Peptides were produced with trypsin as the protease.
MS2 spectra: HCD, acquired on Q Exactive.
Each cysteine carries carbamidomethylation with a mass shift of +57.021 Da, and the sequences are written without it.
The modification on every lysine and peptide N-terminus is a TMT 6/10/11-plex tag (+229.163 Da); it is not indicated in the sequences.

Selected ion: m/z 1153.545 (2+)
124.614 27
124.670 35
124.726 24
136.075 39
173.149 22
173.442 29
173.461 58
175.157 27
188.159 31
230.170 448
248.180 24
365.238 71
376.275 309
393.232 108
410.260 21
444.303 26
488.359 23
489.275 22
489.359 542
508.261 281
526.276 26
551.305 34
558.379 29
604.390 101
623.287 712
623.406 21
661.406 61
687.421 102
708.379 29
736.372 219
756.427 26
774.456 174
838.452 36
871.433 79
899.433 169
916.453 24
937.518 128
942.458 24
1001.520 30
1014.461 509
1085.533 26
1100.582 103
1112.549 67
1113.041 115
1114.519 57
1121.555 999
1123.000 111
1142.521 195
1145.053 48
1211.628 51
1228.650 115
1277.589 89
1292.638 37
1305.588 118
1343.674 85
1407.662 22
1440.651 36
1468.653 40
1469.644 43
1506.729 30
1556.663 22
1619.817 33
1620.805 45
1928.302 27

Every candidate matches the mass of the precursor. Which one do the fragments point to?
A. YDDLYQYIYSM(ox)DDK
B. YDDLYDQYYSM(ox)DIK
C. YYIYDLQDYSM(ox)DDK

B

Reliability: 0.99
Ion assignments:
  376.275 y1
  489.359 y2
  604.390 y3
  838.452 y5
  1001.520 y6
  1292.638 y8
  1407.662 y9
  393.232 b1
  508.261 b2
  623.287 b3
  736.372 b4
  899.433 b5
  1014.461 b6
  1142.521 b7
  1305.588 b8
  1468.653 b9
  687.421 y4-CH4SO
  774.456 y5-CH4SO
  937.518 y6-CH4SO
  1100.582 y7-CH4SO
  1343.674 y9-CH4SO
  1506.729 y10-CH4SO
  1619.817 y11-CH4SO
  365.238 a1
  708.379 a4
  871.433 a5
  1114.519 a7
  1277.589 a8
  1440.651 a9
  1121.555 precursor-CH4SO^2
  136.075 immonium Y
  230.170 tag ion
  1469.644 b9 M+1